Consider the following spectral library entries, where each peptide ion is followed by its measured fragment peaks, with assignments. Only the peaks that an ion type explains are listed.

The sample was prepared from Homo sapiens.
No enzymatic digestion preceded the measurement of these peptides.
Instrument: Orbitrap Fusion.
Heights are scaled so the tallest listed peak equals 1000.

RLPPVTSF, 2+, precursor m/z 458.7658
120.08:377 (immonium F) / 161.09:97 (internal-TS-CO) / 166.09:615 (y_1) / 171.08:62 (internal-TS-H2O) / 189.09:121 (internal-TS) /
232.65:27 (b_4^2) / 235.11:62 (y_2-H2O) / 242.20:88 (a_2) / 253.12:311 (y_2) / 253.17:69 (b_2-NH3) /
270.19:532 (b_2) / 294.18:30 (internal-PPV) / 350.22:28 (b_3-NH3) / 367.24:206 (b_3) / 464.30:43 (b_4) /
535.37:1000 (a_5) / 563.37:629 (b_5) / 636.42:374 (a_6) / 646.40:520 (b_6-H2O) / 664.41:284 (b_6) /
723.45:361 (a_7) / 733.43:131 (b_7-H2O) / 751.44:141 (b_7)
Reliability: 99%

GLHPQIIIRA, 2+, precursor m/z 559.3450
143.12:10 (a_2) / 226.12:25 (internal-PQ) / 235.12:12 (internal-HP) / 290.16:135 (b_3-H2O) / 308.17:120 (b_3) /
339.20:22 (internal-PQI) / 452.29:18 (internal-PQII) / 472.32:25 (y_4) / 585.41:38 (y_5) / 713.46:42 (y_6) /
721.47:25 (internal-PQIIIR) / 759.45:14 (b_7) / 793.49:32 (y_7-NH3) / 810.52:1000 (y_7) / 947.58:82 (y_8) /
1117.68:53 (precursor)
Reliability: 99%

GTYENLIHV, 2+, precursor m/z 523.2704
102.05:94 (immonium E) / 110.07:272 (immonium H) / 131.08:168 (a_2) / 136.08:1000 (immonium Y) / 159.08:140 (b_2) /
237.14:101 (y_2-H2O) / 255.15:988 (y_2) / 357.18:128 (internal-ENL) / 368.23:95 (y_3) / 407.16:151 (internal-YEN) /
481.31:97 (y_4) / 520.24:84 (internal-YENL) / 595.36:189 (y_5) / 706.38:147 (y_6-H2O) / 724.40:289 (y_6) /
887.46:145 (y_7)
Reliability: 99%

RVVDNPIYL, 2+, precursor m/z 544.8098
132.10:23 (y_1) / 136.08:323 (immonium Y) / 295.17:128 (y_2) / 453.25:51 (b_4-NH3) / 470.27:127 (b_4) /
567.29:33 (b_5-NH3) / 584.32:1000 (b_5) / 681.37:22 (b_6) / 766.46:506 (a_7) / 794.45:401 (b_7) /
929.52:26 (a_8) / 957.51:33 (b_8)
Reliability: 99%

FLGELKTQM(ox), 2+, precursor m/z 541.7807
120.08:953 (immonium F) / 166.05:100 (y_1) / 171.11:42 (internal-LG) / 230.11:100 (y_2-CH4SO) / 233.16:773 (a_2) /
242.19:138 (internal-LK) / 261.16:116 (b_2) / 276.10:48 (y_2-H2O) / 294.11:67 (y_2) / 300.16:85 (internal-LGE) /
318.18:60 (b_3) / 395.16:141 (y_3) / 428.25:60 (internal-GELK) / 447.22:56 (b_4) / 459.26:59 (b_8^2) /
523.25:234 (y_4) / 572.34:93 (y_5-CH4SO) / 636.34:292 (y_5) / 758.41:150 (y_7-CH4SO) / 822.40:1000 (y_7)
Reliability: 99%

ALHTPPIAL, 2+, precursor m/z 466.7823
110.07:208 (immonium H) / 132.10:1000 (y_1) / 157.13:199 (a_2) / 185.13:57 (b_2) / 203.14:724 (y_2) /
221.10:72 (internal-HT-H2O) / 239.11:191 (internal-HT) / 304.18:147 (b_3-H2O) / 308.20:152 (internal-PPI) / 322.19:463 (b_3) /
379.23:294 (internal-PPIA) / 395.24:80 (a_4) / 405.23:140 (b_4-H2O) / 423.24:965 (b_4) / 433.22:171 (internal-HTPP) /
502.28:198 (b_5-H2O) / 520.29:312 (b_5) / 599.33:191 (b_6-H2O) / 617.34:406 (b_6) / 712.42:245 (b_7-H2O) /
730.43:252 (b_7)
Reliability: 99%